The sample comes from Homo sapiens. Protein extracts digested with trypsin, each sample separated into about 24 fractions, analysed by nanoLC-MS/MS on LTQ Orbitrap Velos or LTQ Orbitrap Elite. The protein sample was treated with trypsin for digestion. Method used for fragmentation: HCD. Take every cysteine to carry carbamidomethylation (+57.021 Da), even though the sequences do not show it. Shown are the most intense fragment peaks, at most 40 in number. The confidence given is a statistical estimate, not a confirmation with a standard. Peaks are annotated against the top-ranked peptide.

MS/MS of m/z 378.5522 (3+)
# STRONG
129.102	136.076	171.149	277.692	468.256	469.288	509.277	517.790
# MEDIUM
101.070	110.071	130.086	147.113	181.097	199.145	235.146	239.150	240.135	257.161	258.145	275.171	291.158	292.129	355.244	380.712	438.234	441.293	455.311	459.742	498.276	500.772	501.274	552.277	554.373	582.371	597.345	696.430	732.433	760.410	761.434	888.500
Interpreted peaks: 147.11 = y1+, 275.17 = y2+, 438.23 = y3+, 552.28 = y4+, 468.26 = y7++, 517.79 = y8++, 199.15 = b2+, 355.24 = b3+, 469.29 = b4+, 235.15 = b4++, 582.37 = b5+, 129.10 = y1-H2O+, 130.09 = y1-NH3+, 257.16 = y2-H2O+, 258.15 = y2-NH3+, 459.74 = y7-NH3++, 509.28 = y8-NH3++, 171.15 = a2+, 441.29 = a4+, 554.37 = a5+, 292.13 = int. YQ, 498.28 = int. RNLN, 101.07 = immonium Q, 136.08 = immonium Y
Interpretation: VVRNLNYQK (99%)
Calculated monoisotopic mass: 1132.6353 Da | Matched intensity: 77% | Protein: Methylcrotonoyl-CoA carboxylase beta chain, mitochondrial (MCCC2, Q9HCC0) | Position in protein: 290-298 | Order not fixed by the main ion series: none